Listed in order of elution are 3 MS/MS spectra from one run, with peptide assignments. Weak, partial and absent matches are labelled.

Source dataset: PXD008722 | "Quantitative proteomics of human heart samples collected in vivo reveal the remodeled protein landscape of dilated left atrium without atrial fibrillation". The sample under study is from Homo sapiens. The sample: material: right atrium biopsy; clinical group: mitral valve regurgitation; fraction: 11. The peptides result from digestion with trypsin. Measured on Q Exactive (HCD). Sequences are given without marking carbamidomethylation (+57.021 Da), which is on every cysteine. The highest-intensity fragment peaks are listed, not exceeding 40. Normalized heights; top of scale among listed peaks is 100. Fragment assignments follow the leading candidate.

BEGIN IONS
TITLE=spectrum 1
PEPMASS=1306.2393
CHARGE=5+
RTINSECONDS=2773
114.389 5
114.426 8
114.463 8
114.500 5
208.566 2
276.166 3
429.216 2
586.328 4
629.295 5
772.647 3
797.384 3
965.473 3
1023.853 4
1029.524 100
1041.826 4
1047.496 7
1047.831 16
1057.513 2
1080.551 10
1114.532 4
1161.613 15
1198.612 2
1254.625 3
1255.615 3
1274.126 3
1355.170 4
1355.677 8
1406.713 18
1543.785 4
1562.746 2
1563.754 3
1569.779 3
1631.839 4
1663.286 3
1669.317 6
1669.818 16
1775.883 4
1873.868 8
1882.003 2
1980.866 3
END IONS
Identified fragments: no ion series assigned
Interpretation: no peptide assigned

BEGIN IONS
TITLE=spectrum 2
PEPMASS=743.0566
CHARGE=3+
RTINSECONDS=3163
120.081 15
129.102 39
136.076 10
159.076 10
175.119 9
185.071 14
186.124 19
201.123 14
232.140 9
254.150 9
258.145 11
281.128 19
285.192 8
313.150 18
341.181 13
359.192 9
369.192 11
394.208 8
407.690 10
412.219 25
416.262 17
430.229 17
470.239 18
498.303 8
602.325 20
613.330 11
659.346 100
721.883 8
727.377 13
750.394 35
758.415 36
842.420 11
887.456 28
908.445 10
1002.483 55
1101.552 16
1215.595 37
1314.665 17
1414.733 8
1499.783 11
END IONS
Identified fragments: no ion series assigned
Interpretation: no reliable match

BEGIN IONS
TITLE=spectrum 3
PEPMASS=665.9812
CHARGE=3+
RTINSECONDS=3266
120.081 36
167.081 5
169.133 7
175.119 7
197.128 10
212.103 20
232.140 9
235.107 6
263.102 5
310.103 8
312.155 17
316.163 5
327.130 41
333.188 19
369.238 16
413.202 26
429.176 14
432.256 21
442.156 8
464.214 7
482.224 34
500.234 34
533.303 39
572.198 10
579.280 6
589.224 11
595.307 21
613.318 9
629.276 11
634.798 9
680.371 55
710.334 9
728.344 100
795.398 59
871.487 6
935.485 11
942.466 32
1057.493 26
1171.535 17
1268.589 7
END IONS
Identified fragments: no ion series assigned
Interpretation: unassigned